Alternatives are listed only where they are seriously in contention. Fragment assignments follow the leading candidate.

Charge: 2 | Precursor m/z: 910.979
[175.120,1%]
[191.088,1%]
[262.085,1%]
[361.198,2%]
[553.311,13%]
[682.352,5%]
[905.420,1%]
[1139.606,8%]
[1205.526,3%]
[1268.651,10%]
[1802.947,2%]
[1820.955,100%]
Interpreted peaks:
175.12	y_1
553.31	y_5
682.35	y_6
1139.61	b_10
1268.65	b_11
1820.96	prec
Candidate peptides: {"IVQGEVIREDEPPSPR": "about even"}

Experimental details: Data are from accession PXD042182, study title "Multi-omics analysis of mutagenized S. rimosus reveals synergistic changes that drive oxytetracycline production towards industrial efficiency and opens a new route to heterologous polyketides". The sample was obtained from Streptomyces rimosus subsp. rimosus. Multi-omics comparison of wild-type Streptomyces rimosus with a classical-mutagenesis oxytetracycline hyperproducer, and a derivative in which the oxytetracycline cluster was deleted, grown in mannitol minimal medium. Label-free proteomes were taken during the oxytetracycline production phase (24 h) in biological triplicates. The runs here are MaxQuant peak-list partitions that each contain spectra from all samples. Experimental condition: material: cells. Peptides were generated by digestion with trypsin. The measurements were made on Q Exactive HF. Peaks come from MaxQuant's processed lists, in which most multiply charged fragments are given as 1+.